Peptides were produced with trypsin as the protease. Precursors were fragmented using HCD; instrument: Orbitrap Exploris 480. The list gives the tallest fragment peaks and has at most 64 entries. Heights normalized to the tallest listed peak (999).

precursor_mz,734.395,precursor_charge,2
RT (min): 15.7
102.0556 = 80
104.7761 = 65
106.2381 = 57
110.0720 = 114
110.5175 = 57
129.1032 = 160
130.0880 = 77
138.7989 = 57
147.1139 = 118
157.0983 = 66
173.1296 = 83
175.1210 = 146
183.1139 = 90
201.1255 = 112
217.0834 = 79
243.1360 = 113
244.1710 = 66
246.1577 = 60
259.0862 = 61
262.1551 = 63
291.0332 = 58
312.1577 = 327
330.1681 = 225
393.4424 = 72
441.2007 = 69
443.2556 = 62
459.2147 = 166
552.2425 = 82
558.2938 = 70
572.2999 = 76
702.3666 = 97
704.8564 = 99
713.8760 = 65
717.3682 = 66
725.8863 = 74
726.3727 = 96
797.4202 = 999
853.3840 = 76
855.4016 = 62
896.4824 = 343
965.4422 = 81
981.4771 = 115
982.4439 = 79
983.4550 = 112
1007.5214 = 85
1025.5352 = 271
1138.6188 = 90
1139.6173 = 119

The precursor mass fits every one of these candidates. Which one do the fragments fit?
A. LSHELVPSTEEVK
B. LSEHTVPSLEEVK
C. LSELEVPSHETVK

C

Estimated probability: 99%
Fragment matches:
147.1139  y1
797.4202  y7
896.4824  y8
1025.5352  y9
1138.6188  y10
201.1255  b2
330.1681  b3
443.2556  b4
572.2999  b5
129.1032  y1-H2O
130.0880  y1-NH3
1007.5214  y9-H2O
183.1139  b2-H2O
312.1577  b3-H2O
173.1296  a2
725.8863  precursor-NH3²⁺
217.0834  int. SE
243.1360  int. EL
459.2147  int. SELE
552.2425  int. PSHET
102.0556  imm. E
110.0720  imm. H
1139.6173  y10+i